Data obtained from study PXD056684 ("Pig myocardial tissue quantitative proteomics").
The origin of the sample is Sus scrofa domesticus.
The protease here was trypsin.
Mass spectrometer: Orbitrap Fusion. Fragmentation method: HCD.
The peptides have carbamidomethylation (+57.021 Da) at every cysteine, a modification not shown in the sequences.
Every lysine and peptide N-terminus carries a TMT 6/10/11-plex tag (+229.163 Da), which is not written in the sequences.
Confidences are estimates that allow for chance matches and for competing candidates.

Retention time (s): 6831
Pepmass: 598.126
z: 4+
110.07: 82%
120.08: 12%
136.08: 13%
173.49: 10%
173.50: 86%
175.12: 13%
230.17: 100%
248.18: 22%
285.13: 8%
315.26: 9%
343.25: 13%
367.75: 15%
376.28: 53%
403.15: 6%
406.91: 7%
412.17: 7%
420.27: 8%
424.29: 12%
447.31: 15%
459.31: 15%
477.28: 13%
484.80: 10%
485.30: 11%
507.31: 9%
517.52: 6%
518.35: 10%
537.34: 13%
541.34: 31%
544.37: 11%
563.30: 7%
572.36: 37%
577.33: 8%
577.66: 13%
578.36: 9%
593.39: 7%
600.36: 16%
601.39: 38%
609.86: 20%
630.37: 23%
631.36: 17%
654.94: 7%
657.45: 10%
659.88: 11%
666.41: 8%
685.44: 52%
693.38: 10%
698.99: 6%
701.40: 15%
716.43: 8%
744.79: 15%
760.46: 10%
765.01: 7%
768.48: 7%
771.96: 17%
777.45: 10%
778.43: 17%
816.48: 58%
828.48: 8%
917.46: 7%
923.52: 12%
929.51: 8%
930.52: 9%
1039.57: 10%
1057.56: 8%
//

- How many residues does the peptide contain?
  12 residues long.

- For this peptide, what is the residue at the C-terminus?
  Lysine (K)

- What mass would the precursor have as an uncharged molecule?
  Multiplying (m/z − 1.00728) by 4 gives a neutral mass of 2388.475 Da.

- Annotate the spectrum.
  376.28,y1+ +K
601.39,y3+ +PQ
593.39,y6++ +NIK
771.96,y9++ +PEM
367.75,b2++ +FK
424.29,b3++ +L
537.34,b5++ +PE
659.88,b7++ +MN
716.43,b8++ +I
120.08,imm F
230.17,intact tag

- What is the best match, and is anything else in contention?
  FKLPEMNIKPQK
Assignment confidence: 99%

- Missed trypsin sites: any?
  1 missed, following K2.